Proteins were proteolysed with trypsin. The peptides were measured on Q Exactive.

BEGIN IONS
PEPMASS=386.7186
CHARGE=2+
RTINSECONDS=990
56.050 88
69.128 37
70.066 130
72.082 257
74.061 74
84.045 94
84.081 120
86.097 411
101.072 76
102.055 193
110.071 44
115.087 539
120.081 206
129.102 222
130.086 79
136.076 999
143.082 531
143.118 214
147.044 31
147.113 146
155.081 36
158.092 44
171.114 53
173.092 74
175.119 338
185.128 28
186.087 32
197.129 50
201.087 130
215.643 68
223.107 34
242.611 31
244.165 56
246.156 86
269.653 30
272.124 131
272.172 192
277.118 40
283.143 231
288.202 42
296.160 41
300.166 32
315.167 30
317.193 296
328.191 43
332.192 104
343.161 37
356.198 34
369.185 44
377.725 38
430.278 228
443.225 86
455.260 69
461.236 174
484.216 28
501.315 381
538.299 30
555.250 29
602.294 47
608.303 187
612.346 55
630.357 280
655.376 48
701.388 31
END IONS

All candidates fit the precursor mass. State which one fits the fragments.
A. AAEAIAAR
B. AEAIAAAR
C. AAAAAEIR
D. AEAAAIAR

The answer is AAEAIAAR, option A. Number of matched b and y ions: 11 for A, 7 for B, 6 for C and 9 for D.

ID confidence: high, 99%
Peaks accounted for:
84.045 → immonium E-H2O
86.097 → immonium L/I
102.055 → immonium E
115.087 → a(2)
143.082 → b(2)
158.092 → y(1)-NH3
173.092 → int. AE-CO
175.119 → y(1)
185.128 → int. AI
201.087 → int. AE
215.643 → y(4)²⁺
246.156 → y(2)
272.124 → b(3)
300.166 → y(3)-NH3
315.167 → a(4)
317.193 → y(3)
343.161 → b(4)
430.278 → y(4)
501.315 → y(5)
612.346 → y(6)-H2O
630.357 → y(6)
701.388 → y(7)